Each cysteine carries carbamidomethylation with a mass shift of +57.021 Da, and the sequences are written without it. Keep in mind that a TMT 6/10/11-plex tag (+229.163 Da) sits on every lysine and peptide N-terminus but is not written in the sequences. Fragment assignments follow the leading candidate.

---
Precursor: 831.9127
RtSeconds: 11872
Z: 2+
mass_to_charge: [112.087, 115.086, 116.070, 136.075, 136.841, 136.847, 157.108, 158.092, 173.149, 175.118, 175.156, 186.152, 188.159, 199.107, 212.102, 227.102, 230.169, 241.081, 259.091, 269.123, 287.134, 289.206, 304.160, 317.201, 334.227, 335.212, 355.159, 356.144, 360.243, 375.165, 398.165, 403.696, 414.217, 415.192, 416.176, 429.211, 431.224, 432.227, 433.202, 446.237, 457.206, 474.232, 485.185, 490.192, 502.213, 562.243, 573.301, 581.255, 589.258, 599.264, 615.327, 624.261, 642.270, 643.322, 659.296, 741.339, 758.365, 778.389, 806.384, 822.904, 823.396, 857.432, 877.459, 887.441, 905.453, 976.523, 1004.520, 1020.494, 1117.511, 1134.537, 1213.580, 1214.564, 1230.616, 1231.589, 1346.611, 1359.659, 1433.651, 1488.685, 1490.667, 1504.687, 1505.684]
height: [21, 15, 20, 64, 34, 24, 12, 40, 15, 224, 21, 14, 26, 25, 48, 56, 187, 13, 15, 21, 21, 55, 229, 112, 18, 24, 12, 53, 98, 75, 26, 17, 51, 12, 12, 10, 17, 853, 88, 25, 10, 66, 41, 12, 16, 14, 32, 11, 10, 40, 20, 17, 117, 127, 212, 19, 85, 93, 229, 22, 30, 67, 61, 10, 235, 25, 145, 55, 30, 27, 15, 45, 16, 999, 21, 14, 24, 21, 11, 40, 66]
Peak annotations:
  175.12 y1+ +R
  304.16 y2+ +E
  433.20 y3+ +E
  562.24 y4+ +E
  659.30 y5+ +P
  758.37 y6+ +V
  857.43 y7+ +V
  1020.49 y8+ +Y
  1134.54 y9+ +N
  1231.59 y10+ +P
  1346.61 y11+ +D
  317.20 b1+ +S
  432.23 b2+ +D
  643.32 b4+ +PN
  806.38 b5+ +Y
  905.45 b6+ +V
  1004.52 b7+ +V
  1230.62 b9+ +PE
  1359.66 b10+ +E
  157.11 y1-H2O+
  158.09 y1-NH3+
  287.13 y2-NH3+
  415.19 y3-H2O+
  416.18 y3-NH3+
  642.27 y5-NH3+
  741.34 y6-NH3+
  1117.51 y9-NH3+
  1214.56 y10-NH3+
  414.22 b2-H2O+
  887.44 b6-H2O+
  1213.58 b9-NH3+
  289.21 a1+
  615.33 a4+
  778.39 a5+
  877.46 a6+
  976.52 a7+
  822.90 precursor-H2O++
  823.40 precursor-NH3++
  199.11 internal PE-CO
  212.10 internal PN
  227.10 internal PE
  241.08 internal EE-H2O
  259.09 internal EE
  356.14 internal PEE
  375.17 internal PNY
  474.23 internal PNYV
  485.19 internal PEEE
  490.19 internal DPNY
  573.30 internal PNYVV
  112.09 Imm-R-NH3
  136.08 Imm-Y
  230.17 cleaved tag
Ranking:
  SDPNYVVPEEER (0.99)
PTMs: only the fixed ones; Theoretical neutral mass: 1661.8100 Da; Precursor error: +0.5 ppm; Share of listed intensity explained: 88%; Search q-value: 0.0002

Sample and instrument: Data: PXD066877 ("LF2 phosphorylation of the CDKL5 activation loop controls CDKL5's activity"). Organism: Chlamydomonas reinhardtii. Experimental condition: method: TMT 6-plex, Q Exactive Plus. The sample was digested using trypsin. Precursor fragmentation: HCD.